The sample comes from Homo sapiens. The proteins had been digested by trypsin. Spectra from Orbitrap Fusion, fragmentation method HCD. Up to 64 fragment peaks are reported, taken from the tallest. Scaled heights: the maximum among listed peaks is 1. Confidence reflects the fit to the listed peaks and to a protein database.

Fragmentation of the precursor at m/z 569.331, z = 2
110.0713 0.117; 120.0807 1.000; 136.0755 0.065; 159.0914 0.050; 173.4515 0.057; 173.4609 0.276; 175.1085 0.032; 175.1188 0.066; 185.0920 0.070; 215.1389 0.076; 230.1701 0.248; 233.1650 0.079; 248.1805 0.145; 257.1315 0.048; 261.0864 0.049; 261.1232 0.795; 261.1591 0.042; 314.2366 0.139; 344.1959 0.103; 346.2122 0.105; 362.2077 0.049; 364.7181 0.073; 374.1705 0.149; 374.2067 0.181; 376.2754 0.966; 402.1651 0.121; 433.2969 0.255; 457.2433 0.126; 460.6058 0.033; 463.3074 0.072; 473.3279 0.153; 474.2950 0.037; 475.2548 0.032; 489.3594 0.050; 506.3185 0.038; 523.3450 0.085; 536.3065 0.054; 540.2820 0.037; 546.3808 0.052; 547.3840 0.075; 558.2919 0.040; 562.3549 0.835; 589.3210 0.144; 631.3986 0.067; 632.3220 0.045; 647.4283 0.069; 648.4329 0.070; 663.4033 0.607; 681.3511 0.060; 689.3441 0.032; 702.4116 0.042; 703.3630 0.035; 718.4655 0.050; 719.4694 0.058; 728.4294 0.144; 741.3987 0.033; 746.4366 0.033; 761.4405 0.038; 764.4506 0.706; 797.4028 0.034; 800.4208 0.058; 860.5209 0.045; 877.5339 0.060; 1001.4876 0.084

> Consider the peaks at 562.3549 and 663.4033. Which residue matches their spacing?
A difference of 101.0484 is observed; it matches threonine (T), residue mass 101.0477.

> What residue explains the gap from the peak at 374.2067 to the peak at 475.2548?
The two peaks differ by 101.0481; this matches threonine (T), residue mass 101.0477.

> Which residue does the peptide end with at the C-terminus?
K (lysine).

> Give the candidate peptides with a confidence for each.
* (ac)-AFLTTWK(tmt) | very high

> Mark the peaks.
Imm-F at 120.0807; Imm-W at 159.0914; int. LT at 215.1389; whole tag at 230.1701; int. FL-CO at 233.1650; b_2 at 261.1232; int. FL at 261.1591; int. FLT-H2O at 344.1959; a_3 at 346.2122; int. FLT at 362.2077; b_3 at 374.2067; y_1 at 376.2754; b_4-H2O at 457.2433; b_4 at 475.2548; b_5-H2O at 558.2919; y_2 at 562.3549; y_3 at 663.4033; y_4-H2O at 746.4366; y_4 at 764.4506; y_5 at 877.5339